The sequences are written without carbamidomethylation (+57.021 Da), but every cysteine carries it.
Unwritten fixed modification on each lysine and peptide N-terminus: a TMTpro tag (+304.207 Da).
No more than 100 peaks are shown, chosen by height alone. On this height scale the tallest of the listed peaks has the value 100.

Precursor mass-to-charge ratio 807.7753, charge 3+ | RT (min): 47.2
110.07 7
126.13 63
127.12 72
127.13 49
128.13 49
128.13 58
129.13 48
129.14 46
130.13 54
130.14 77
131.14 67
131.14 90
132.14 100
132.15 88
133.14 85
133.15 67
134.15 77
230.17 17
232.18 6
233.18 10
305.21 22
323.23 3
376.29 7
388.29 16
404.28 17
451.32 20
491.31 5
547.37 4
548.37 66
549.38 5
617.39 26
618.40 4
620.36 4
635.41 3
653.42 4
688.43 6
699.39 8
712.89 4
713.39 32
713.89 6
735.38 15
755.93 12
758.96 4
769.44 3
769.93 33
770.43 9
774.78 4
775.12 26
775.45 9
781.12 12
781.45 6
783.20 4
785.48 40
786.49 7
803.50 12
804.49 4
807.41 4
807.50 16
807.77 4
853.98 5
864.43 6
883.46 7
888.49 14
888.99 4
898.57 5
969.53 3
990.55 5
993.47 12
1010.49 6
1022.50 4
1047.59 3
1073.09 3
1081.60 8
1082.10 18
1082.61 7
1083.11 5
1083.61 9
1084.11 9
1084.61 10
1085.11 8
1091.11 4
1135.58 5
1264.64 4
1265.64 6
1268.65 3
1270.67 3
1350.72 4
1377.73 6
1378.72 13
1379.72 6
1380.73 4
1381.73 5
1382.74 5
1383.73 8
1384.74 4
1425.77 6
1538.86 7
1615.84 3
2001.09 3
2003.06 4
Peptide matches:
1. VSEDEEKLPAS(ph)PK (confidence 99%)
Elemental formula: C85[13C]21H177N18[15N]6O36P; Theoretical neutral mass: 2420.3022 Da; Precursor neutral mass: 2420.304 Da; Order not fixed by the main ion series: P9-A10
Explained peaks: 126.13 tag reporter; 127.12 tag reporter; 127.13 tag reporter; 128.13 tag reporter; 128.13 tag reporter; 129.13 tag reporter; 129.14 tag reporter; 130.13 tag reporter; 130.14 tag reporter; 131.14 tag reporter; 131.14 tag reporter; 132.14 tag reporter; 132.15 tag reporter; 133.14 tag reporter; 133.15 tag reporter; 134.15 tag reporter; 305.21 tag ion; 376.29 a1; 404.28 b1; 451.32 y1; 491.31 b2; 548.37 y2; 549.38 y2 13C; 617.39 y3-H3PO4; 618.40 y3-H3PO4 13C; 620.36 b3; 688.43 y4-H3PO4; 713.39 b7(2+); 713.89 b7(2+) 13C; 735.38 b4; 769.93 b8(2+); 770.43 b8(2+) 13C; 775.12 p-H3PO4(3+); 775.45 p-H3PO4(3+) 13C; 785.48 y5-H3PO4; 786.49 y5-H3PO4 13C; 807.77 p(3+); 853.98 b10(2+); 864.43 b5; 883.46 y5; 888.49 b11-H3PO4(2+); 888.99 b11-H3PO4(2+) 13C; 898.57 y6-H3PO4; 993.47 b6; 1425.77 b7; 1538.86 b8

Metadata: The biological material was derived from Homo sapiens. Proteolysis: trypsin. Instrument used: Orbitrap Exploris 480. Fragmentation used: HCD.